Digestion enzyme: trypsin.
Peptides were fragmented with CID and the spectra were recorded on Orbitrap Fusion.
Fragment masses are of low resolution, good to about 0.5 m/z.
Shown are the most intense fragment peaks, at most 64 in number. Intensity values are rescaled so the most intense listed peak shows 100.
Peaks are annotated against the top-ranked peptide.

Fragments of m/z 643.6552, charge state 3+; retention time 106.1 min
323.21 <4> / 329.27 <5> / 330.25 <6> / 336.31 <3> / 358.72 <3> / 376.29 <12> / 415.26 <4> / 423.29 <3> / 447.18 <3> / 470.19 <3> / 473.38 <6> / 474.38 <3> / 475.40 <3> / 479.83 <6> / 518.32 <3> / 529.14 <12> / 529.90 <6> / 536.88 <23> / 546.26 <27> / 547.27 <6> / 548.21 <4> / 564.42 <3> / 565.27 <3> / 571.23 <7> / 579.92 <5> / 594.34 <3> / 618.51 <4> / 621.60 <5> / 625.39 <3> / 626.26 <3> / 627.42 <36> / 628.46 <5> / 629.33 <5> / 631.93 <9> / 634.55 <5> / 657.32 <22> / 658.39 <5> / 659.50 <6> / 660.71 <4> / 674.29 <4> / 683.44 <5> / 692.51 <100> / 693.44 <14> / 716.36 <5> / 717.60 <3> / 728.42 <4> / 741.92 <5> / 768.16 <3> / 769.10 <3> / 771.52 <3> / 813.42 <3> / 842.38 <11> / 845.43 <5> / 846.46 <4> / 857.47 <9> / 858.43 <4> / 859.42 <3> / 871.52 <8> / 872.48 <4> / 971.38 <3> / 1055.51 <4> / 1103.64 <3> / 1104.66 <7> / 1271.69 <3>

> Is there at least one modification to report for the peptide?
Yes - a TMT 6/10/11-plex tag on K16.

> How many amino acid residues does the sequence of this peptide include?
Residue count: 16.

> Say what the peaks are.
y1 = 376.29, b4 = 447.18, b5-NH3 = 529.14, y8++ = 536.88, b5 = 546.26, b5 iso1 = 547.27, b6-H2O = 625.39, y4 = 659.50, y11++ = 692.51, y5 = 716.36, y14++ = 842.38, y6 = 845.43, b8 = 857.47, b8 iso1 = 858.43, b9 = 971.38

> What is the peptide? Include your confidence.
MDAEVPDVNIEGPDAK(tmt), probability 99%

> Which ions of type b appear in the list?
b4, b5, b8 and b9.